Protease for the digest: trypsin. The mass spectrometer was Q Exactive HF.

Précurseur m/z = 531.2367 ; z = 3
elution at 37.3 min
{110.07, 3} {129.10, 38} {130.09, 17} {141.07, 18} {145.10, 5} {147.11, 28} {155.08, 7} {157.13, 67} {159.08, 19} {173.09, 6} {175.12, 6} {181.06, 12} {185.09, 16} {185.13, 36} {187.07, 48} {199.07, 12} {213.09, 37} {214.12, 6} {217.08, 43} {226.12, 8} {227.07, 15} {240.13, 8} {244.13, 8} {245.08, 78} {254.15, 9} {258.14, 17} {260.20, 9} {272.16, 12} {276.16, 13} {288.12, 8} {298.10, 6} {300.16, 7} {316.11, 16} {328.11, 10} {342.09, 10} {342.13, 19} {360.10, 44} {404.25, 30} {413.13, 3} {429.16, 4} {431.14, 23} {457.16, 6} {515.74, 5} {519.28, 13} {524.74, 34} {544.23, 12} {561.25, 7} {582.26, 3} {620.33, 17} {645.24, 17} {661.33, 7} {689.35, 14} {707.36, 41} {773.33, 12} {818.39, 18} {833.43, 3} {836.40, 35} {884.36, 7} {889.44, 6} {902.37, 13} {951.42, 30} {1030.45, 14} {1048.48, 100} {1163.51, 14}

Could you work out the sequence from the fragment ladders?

The neutral mass is 1590.688 Da for the 3+ precursor at m/z 531.2367.

y-ion ladder, read starting at the C-terminus, from H2O plus a proton (19.018):
y1 147.11: +128.09 = K
y2 276.16: +129.05 = E
y3 404.25: +128.09 = K
y4 519.28: +115.03 = D
y5 620.33: +101.05 = T
y6 707.36: +87.03 = S
y7 836.40: +129.04 = E
y8 951.42: +115.02 = D
y9 1048.48: +97.06 = P
y10 1163.51: +115.03 = D
End of the y ladder to MH+: 428.19 = an unresolved gap

b ladder, read from the N-terminal end, beginning with a proton (1.007):
b2 185.13: +184.12 = tentatively A + L/I, order unknown
b3 300.16: +115.03 = D
b5 544.23: +244.07 = tentatively D + E, or M(+15.99) + P, order unknown

Joining the ladders at b 300.16 and y 1163.51: 129.03 = E

The steps fix (184.12 Da)DEDPDESTDKEK, where a mass stands for residues that they leave open.

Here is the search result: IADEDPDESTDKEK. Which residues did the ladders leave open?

- IA: calculated 184.121, observed 184.12
Calculated mass 1590.690 Da; observed 1590.688 Da.

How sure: 99%
Assignments:
129.10,y(1)-H2O
130.09,y(1)-NH3
147.11,y(1)
157.13,a(2)
159.08,AD-CO internal
185.09,DP-CO internal
185.13,b(2)
187.07,AD internal
199.07,ES-H2O internal
213.09,DP internal
217.08,ES internal
227.07,DE-H2O internal
244.13,DK internal
245.08,DE internal
258.14,y(2)-H2O
272.16,a(3)
276.16,y(2)
298.10,ADE-H2O internal
300.16,b(3)
316.11,ADE internal
328.11,DPD internal
342.09,DED-H2O internal
342.13,EDP internal
360.10,DED internal
404.25,y(3)
431.14,ADED internal
457.16,DEDP internal
515.74,y(9)-H2O++
519.28,y(4)
524.74,y(9)++
544.23,b(5)
582.26,y(10)++
620.33,y(5)
707.36,y(6)
818.39,y(7)-H2O
836.40,y(7)
951.42,y(8)
1048.48,y(9)
1163.51,y(10)